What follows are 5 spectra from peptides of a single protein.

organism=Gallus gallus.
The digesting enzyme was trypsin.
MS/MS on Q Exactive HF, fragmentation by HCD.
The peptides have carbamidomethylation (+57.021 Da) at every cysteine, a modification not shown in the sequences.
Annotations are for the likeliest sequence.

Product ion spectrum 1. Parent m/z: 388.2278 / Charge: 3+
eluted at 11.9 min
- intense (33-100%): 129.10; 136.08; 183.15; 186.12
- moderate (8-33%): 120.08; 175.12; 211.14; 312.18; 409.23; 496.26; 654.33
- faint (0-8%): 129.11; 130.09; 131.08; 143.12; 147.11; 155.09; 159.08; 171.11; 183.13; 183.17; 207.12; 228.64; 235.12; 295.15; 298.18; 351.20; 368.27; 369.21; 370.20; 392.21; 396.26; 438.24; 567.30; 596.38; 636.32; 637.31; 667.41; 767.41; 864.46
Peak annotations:
- 129.11: R immonium
- 143.12: a2
- 171.11: b2
- 175.12: y1
- 295.15: y2-NH3
- 298.18: internal PIS
- 312.18: y2
- 368.27: a4
- 369.21: b8-NH3^2
- 392.21: y3-NH3
- 396.26: b4
- 409.23: y3
- 496.26: y4
- 567.30: y5
- 596.38: b6
- 636.32: y6-H2O
- 637.31: y6-NH3
- 654.33: y6
- 667.41: b7
- 767.41: y7
- 864.46: y8
Best match: LGKPISASPHR (99%)

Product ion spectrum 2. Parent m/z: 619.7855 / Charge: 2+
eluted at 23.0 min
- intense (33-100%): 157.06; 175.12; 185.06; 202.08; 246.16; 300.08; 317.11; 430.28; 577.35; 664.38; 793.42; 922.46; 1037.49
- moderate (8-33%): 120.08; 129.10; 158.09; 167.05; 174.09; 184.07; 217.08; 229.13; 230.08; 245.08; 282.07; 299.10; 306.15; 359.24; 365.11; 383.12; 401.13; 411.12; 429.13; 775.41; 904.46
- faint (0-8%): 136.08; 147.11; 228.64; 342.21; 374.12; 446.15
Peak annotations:
- 120.08: F immonium
- 158.09: y1-NH3
- 174.09: a2
- 175.12: y1
- 184.07: b2-H2O
- 185.06: b2-NH3
- 202.08: b2
- 217.08: internal ES
- 229.13: y2-NH3
- 230.08: internal ND
- 245.08: internal DE
- 246.16: y2
- 299.10: b3-H2O
- 300.08: b3-NH3
- 306.15: internal SFA
- 317.11: b3
- 342.21: y3-NH3
- 359.24: y3
- 374.12: internal DEE
- 429.13: b4-NH3
- 430.28: y4
- 446.15: b4
- 577.35: y5
- 664.38: y6
- 775.41: y7-H2O
- 793.42: y7
- 904.46: y8-H2O
- 922.46: y8
- 1037.49: y9
Best match: SNDEESFALAR (99%)

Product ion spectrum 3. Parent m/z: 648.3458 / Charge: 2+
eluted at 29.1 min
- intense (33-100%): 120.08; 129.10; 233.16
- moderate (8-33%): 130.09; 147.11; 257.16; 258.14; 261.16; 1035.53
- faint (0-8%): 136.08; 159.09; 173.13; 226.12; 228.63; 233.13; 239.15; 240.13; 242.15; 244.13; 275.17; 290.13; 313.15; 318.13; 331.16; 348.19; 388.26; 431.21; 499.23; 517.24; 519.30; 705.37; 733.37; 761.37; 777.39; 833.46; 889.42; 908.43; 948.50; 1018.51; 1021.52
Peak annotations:
- 120.08: F immonium
- 129.10: y1-H2O
- 130.09: y1-NH3
- 147.11: y1
- 159.09: W immonium
- 233.16: a2
- 242.15: internal IQ
- 244.13: internal DK
- 257.16: y2-H2O
- 258.14: y2-NH3
- 261.16: b2
- 275.17: y2
- 290.13: internal WM-CO
- 313.15: internal SDK-H2O
- 318.13: internal WM
- 331.16: internal SDK
- 348.19: b3
- 388.26: y3
- 431.21: internal WMI
- 517.24: internal SDKW
- 519.30: y4
- 705.37: y5
- 777.39: b6
- 833.46: y6
- 908.43: b7
- 948.50: y7
- 1018.51: y8-NH3
- 1021.52: b8
- 1035.53: y8
Best match: FLSDKWMIQK (99%)

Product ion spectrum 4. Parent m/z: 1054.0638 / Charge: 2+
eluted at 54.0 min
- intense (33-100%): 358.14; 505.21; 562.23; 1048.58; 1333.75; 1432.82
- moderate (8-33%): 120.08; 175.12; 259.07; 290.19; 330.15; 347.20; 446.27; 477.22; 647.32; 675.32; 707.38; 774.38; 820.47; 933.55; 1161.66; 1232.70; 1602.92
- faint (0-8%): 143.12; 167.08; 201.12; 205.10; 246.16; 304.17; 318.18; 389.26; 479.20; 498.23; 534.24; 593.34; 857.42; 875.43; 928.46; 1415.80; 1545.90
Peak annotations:
- 120.08: F immonium
- 175.12: y1
- 201.12: internal VT
- 205.10: internal FG
- 246.16: y2
- 259.07: b2
- 304.17: internal VFG
- 318.18: internal FGI
- 330.15: a3
- 347.20: y3
- 358.14: b3
- 446.27: y4
- 477.22: a4
- 498.23: b5-CH4SO
- 505.21: b4
- 534.24: a5
- 562.23: b5
- 593.34: y5
- 647.32: a6
- 675.32: b6
- 707.38: y6
- 774.38: b7
- 820.47: y7
- 857.42: b8-H2O
- 875.43: b8
- 928.46: b9-H2O
- 933.55: y8
- 1048.58: y9
- 1161.66: y10
- 1232.70: y11
- 1333.75: y12
- 1432.82: y13
- 1545.90: y14
- 1602.92: y15
Best match: (-17.03)-QM(+15.99)VFGIVTAIDLLNFVTAR (99%)

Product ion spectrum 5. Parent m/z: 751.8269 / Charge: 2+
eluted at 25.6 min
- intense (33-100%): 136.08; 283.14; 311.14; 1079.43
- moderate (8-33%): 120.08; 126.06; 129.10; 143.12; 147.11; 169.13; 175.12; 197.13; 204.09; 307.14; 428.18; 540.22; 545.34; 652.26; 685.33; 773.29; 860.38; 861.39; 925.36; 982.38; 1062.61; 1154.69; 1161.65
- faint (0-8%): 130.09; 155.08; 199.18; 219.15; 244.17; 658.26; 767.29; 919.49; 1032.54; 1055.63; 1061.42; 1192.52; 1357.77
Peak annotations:
- 120.08: F immonium
- 129.10: y1-H2O
- 130.09: y1-NH3
- 136.08: Y immonium
- 147.11: y1
- 155.08: internal PG
- 283.14: a2
- 307.14: y2
- 311.14: b2
- 428.18: internal PGGTD
- 540.22: y10^2
- 652.26: y5
- 767.29: y6
- 925.36: y8
- 982.38: y9
- 1061.42: y10-H2O
- 1079.43: y10
- 1192.52: y11
Best match: YFLPGGTDTEDCK (99%)

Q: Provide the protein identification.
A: Cystathionine beta-synthase (CBS, A0A8V0Y6C9).

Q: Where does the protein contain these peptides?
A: YFLPGGTDTEDCK (51-63), LGKPISASPHR (84-94), SNDEESFALAR (354-364), FLSDKWMIQK (413-422), QMVFGIVTAIDLLNFVTAR (555-573).

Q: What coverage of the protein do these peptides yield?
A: Sequence coverage: 64/580 residues, 11%.